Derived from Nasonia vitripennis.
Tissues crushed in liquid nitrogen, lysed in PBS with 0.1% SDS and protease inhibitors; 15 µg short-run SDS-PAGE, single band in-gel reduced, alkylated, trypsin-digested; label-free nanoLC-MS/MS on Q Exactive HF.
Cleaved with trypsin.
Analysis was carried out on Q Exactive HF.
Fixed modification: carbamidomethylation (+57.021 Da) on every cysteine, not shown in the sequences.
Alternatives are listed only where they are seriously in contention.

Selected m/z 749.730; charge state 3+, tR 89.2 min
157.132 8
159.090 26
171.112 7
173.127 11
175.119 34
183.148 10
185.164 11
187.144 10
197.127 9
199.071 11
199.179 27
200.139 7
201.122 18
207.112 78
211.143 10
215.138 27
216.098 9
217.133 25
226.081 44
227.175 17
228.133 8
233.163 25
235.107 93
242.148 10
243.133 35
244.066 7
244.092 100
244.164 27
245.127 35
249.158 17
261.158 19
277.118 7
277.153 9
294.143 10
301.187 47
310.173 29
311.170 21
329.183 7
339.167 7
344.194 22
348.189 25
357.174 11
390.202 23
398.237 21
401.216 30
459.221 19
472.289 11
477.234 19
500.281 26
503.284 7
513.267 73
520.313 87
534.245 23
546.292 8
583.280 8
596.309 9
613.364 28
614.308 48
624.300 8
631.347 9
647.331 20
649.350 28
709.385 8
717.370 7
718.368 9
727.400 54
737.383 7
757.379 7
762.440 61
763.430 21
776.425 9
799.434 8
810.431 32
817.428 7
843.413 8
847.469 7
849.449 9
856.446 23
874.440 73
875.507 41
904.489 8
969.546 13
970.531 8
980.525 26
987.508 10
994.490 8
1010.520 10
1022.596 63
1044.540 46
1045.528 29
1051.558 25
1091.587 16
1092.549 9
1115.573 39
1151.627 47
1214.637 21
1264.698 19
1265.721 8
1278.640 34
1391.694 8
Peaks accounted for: 216.10: a_2 | 226.08: b_2-H2O | 242.15: internal-AGL | 244.09: b_2 | 244.16: y_2 | 301.19: y_3 | 329.18: a_3 | 339.17: b_3-H2O | 344.19: internal-PFV | 348.19: internal-LYA | 357.17: b_3 | 401.22: internal-PFVG | 513.27: y_5 | 583.28: b_5-H2O | 596.31: y_6-H2O | 614.31: y_6 | 709.39: y_7-H2O | 727.40: y_7 | 737.38: y_14-NH3^2+ | 757.38: b_7 | 810.43: y_8-CH4SO | 856.45: b_8 | 874.44: y_8 | 969.55: b_9 | 987.51: y_9 | 1044.54: y_10 | 1115.57: y_11 | 1214.64: y_12-CH4SO | 1278.64: y_12
Call: ENIPFVGVLYAGLM(ox)ITPDGPK
Chance of being right: 99%
Formula: C104H163N23O30S
Explained intensity: 37%
Bonds covered: 14 of 20
Protein match: Trifunctional purine biosynthetic protein adenosine-3 (A0A7M7G3M4)
Position in protein: 267-287